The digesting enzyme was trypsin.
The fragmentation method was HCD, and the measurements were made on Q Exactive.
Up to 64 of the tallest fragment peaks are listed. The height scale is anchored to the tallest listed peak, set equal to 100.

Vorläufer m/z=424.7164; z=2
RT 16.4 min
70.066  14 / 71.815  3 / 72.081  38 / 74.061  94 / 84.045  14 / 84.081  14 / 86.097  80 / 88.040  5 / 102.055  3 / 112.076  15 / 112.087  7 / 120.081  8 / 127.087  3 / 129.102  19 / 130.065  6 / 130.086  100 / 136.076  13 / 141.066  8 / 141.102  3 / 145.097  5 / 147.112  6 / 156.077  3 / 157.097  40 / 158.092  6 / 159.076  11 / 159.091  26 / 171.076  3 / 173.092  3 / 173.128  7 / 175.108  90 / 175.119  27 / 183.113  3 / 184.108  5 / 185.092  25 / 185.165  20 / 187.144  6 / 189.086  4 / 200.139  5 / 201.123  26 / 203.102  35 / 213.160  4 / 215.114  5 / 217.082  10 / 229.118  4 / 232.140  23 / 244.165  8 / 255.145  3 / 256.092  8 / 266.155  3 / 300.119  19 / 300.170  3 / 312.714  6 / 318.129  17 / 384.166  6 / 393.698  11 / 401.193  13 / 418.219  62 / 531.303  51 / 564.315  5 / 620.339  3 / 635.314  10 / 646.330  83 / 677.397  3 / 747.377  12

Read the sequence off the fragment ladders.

The precursor at m/z 424.7164 with charge 2+ has a neutral mass of 847.418 Da.

y series, C-terminal residue first, counted from water plus a proton (19.018):
y1 175.119: +156.101 = R
y2 232.140: +57.021 = G
y3 418.219: +186.079 = W
y4 531.303: +113.084 = L/I
y5 646.330: +115.027 = D
y6 747.377: +101.047 = T
From the final y ion to the full peptide (MH+): 101.05 = T

Reading the b ions from the N-terminus, with a proton (1.007) as the start:
b2 203.102: +202.095 = a gap, perhaps A + M, or T + T
b3 318.129: +115.027 = D

The spectrum matches TTDIWGR, whose calculated mass is 847.419 Da. The masses do not tell L from I, so that choice is not read from the ladders.

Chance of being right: 99%
Labelled peaks: y1+ 175.119; y2+ 232.140; y3+ 418.219; y4+ 531.303; y4++ 266.155; y5+ 646.330; y6+ 747.377; b2+ 203.102; b3+ 318.129; y1-NH3+ 158.092; y2-NH3+ 215.114; y3-NH3+ 401.193; b2-H2O+ 185.092; b3-H2O+ 300.119; a1+ 74.061; a2+ 175.108; internal TD-CO 189.086; internal DI-CO 201.123; internal TD 217.082; internal DI 229.118; internal IW 300.170; imm. L/I 86.097; imm. D 88.040; imm. R-NH3 112.087; imm. W 159.091